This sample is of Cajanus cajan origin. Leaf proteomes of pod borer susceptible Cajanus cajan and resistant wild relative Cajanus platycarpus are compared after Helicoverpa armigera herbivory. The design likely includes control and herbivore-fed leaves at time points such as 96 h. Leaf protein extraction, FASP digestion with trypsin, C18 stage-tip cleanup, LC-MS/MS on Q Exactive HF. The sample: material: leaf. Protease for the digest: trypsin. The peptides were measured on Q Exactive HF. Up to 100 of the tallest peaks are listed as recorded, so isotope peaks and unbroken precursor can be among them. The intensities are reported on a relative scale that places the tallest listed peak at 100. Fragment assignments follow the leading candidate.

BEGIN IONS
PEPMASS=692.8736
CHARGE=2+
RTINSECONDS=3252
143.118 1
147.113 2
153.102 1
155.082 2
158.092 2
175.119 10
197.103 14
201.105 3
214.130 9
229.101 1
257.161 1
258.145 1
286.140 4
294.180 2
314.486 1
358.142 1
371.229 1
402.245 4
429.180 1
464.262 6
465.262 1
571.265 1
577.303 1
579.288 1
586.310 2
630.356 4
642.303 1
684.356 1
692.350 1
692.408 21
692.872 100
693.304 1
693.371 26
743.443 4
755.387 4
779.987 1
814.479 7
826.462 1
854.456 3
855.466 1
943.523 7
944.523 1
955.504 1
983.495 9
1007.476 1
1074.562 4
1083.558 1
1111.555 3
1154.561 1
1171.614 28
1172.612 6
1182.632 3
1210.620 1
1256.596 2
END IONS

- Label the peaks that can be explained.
  - 175.119: y1+
- 402.245: y3+
- 630.356: y5+
- 743.443: y6+
- 814.479: y7+
- 943.523: y8+
- 1074.562: y9+
- 1171.614: y10+
- 586.310: y10++
- 214.130: b2+
- 571.265: b5+
- 642.303: b6+
- 755.387: b7+
- 854.456: b8+
- 983.495: b9+
- 1111.555: b10+
- 1210.620: b11+
- 158.092: y1-NH3+
- 257.161: y2-NH3+
- 577.303: y10-H2O++
- 197.103: b2-NH3+
- 826.462: a8+
- 955.504: a9+
- 1083.558: a10+
- 1182.632: a11+
- 684.356: parent-NH3++
- 692.872: parent++
- 201.105: internal-PM-CO
- 229.101: internal-PM
- 358.142: internal-PME
- 429.180: internal-PMEA
- 693.371: parent++ isotope
- 855.466: b8+ isotope
- 944.523: y8+ isotope
- 1172.612: y10+ isotope

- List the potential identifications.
  GRPMEAIVEQVR
Estimated confidence: 99%
Alternative assignments: n/a